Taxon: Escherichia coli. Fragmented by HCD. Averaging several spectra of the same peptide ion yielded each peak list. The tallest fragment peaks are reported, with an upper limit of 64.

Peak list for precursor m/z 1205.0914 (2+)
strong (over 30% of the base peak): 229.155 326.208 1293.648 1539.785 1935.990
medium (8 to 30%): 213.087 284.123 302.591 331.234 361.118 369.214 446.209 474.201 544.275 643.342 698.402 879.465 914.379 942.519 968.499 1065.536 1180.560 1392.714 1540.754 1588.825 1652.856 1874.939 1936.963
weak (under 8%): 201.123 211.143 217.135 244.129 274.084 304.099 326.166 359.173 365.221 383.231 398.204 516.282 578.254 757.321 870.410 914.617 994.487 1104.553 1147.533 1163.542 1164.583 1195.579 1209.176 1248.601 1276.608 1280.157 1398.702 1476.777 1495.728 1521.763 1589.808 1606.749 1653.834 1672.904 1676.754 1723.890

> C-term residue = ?
Residue: lysine (K).

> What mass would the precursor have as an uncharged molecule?
Computed: 2408.168 Da. Method: (m/z − 1.00728) × 2.

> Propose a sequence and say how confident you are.
DMGGLPDALFVIDADHE(diox)HIAIK
How sure: near certain

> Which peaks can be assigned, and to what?
331.234: y3, 879.465: y7, 994.487: y8, 1065.536: y9, 1180.560: y10, 1293.648: y11, 1392.714: y12, 1539.785: y13, 1652.856: y14, 1723.890: y15, 1935.990: y17, 968.499: y17++, 304.099: b3, 361.118: b4, 474.201: b5, 757.321: b8, 870.410: b9, 1163.542: y10-NH3, 1276.608: y11-NH3, 1521.763: y13-H2O, 446.209: a5, 211.143: internal-LP, 213.087: internal-PD, 284.123: internal-PDA, 326.166: internal-LPD, 359.173: internal-MGGL, 544.275: internal-PDALF, 643.342: internal-PDALFV, 1653.834: y14 iso1, 1936.963: y17 iso1

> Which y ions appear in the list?
y3, y7, y8, y9, y10, y11, y12, y13, y14, y15 and y17.

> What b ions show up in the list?
b3, b4, b5, b8 and b9.

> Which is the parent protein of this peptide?
Small ribosomal subunit protein uS2 (rpsB, P0A7V0), residues 153 to 174.

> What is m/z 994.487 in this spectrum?
m/z 994.487 is labelled y8, which refers to the last 8 residues (DHEHIAIK), charge 1+.